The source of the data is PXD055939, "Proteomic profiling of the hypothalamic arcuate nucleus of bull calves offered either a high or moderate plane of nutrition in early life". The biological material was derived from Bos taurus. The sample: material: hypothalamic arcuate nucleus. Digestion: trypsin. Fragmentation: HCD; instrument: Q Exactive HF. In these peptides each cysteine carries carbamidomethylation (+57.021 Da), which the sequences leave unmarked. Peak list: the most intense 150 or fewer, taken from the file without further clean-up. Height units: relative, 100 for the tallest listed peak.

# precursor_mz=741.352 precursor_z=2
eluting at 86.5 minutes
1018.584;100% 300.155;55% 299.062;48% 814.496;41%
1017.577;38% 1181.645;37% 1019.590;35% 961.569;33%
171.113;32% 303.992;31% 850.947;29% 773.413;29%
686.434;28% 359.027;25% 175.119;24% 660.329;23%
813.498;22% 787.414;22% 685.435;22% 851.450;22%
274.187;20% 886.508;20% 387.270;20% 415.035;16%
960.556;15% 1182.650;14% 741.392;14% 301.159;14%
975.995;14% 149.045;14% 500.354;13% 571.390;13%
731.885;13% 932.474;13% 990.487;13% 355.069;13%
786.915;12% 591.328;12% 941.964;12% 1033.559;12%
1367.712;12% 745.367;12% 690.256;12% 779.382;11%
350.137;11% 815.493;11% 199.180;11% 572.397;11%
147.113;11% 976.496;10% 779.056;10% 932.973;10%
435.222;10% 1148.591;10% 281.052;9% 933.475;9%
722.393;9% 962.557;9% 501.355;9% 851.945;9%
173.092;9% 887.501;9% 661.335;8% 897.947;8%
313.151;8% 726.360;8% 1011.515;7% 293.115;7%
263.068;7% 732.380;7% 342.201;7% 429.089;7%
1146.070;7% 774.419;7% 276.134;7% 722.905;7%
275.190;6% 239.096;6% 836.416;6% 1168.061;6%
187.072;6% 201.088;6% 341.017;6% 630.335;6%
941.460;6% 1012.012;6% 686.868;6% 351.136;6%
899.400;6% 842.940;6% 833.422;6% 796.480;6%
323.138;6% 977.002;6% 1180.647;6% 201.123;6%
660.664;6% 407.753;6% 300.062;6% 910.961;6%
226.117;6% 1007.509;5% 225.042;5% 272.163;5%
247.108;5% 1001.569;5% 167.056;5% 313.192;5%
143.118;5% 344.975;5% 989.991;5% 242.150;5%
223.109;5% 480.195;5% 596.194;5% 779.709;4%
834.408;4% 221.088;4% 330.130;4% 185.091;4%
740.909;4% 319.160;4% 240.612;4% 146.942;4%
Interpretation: ADM[Oxidation]DFLLNELER
Estimated probability: 90%
Other contenders: -
Calculated mass: 1480.6868 Da
Matched intensity: 9%
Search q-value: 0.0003
Species: Bos taurus
Residues whose order the peaks leave open: A1-D2, N8-E11
Peak labels: 175.12 is y1; 187.07 is b2; 596.19 is b5; 660.33 is y5; 661.34 is y5 isotope; 773.41 is y6; 774.42 is y6 isotope; 886.51 is y7; 1033.56 is y8; 1148.59 is y9
Another precursor seems to contribute: LGEYGFQNALIVR/2 at m/z 740.40, with 171.11 is b2; 274.19 is y2; 300.16 is b3; 387.27 is y3; 500.35 is y4; 571.39 is y5; 685.44 is y6; 813.50 is y7; 960.56 is y8; 1017.58 is y9; 1180.65 is y10